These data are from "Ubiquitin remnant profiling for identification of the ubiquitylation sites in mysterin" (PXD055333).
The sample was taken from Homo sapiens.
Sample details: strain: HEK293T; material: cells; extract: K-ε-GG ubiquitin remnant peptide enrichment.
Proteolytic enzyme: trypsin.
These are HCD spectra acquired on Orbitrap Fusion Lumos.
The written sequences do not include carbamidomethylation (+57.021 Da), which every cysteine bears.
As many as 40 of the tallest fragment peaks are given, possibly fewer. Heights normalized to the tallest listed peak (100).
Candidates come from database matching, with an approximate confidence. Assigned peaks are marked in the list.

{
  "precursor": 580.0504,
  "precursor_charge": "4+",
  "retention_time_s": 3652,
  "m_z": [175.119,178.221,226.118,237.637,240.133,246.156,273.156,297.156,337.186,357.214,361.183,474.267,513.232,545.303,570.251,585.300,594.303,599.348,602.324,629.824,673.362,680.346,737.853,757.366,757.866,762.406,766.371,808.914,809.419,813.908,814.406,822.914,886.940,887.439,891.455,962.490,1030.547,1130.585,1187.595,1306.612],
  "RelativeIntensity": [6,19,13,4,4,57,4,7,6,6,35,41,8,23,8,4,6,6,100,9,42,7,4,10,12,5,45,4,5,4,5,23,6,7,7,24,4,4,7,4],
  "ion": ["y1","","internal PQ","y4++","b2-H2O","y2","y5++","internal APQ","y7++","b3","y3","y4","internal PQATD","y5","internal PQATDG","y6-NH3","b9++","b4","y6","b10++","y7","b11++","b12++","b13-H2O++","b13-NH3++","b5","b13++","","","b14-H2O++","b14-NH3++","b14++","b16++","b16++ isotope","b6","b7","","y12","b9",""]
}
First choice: KEVK(gg)YEAPQATDGLAGALDAR
Certainty: 0.95
Alternatives: none
Modified residues: a diglycine remnant of ubiquitin on K4
Molecular formula: C99H161N29O35
Error: +0.6 ppm
Backbone bonds with an ion: 17 of 20
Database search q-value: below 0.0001
Taxon: Homo sapiens
Stretches of unproven order: K1-V3, P8-Q9